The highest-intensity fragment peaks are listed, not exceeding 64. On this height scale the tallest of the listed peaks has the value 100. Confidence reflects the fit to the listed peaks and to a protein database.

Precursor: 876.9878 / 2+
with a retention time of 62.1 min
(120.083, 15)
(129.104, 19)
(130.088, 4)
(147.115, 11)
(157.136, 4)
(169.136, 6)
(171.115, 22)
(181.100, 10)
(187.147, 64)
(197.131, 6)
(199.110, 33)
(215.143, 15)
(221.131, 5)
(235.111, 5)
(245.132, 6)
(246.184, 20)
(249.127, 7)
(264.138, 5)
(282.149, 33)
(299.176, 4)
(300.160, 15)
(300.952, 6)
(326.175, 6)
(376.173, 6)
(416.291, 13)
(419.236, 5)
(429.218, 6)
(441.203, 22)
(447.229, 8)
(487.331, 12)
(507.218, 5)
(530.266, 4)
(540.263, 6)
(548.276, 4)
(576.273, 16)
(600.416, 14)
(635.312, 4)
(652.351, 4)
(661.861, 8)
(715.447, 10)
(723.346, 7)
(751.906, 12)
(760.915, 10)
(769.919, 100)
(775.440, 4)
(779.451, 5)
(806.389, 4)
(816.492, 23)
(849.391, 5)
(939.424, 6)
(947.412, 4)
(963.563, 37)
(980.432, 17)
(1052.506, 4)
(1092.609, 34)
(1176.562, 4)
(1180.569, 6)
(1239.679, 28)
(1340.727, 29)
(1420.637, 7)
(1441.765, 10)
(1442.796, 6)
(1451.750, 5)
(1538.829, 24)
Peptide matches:
1) TIPTTFEFTDIAGIVK - 0.99
Modifications: none
Molecular formula: C82H129N17O25
Theoretical neutral mass: 1751.9346 Da
Precursor mass error: +15.1 ppm
Backbone bonds with an ion: 13 of 15
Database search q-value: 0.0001
Protein's organism: Carnobacterium divergens
Measured neutral mass: 1751.961 Da
Order taken from the database: T1-I2, G13-I14
Assignments: 769.919 is y14²⁺, 187.147 is a2, 963.563 is y9, 1092.609 is y10, 199.110 is int(PT), 282.149 is int(PTT-H2O), 1340.727 is y12, 1239.679 is y11, 1538.829 is y14, 816.492 is y8, 171.115 is int(GI), 246.184 is y2, 129.104 is y1-H2O, 576.273 is int(PTTFE), 120.083 is imm F, 215.143 is b2, 300.160 is int(PTT), 600.416 is y6, 416.291 is y4, 487.331 is y5, 147.115 is y1, 1441.765 is y13, 760.915 is y14-H2O²⁺, 181.100 is int(PT-H2O), 715.447 is y7, 661.861 is y12-H2O²⁺, 447.229 is int(PTTF), 249.127 is int(TF), 723.346 is int(PTTFEF), 197.131 is b2-H2O, 221.131 is int(TF-CO), 130.088 is y1-NH3

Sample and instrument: Experimental condition: material: bacterial cells; medium: meat simulation medium; time: exponential growth phase. The enzyme used for digestion was trypsin. Note that the data were acquired on Q Exactive HF-X with HCD fragmentation.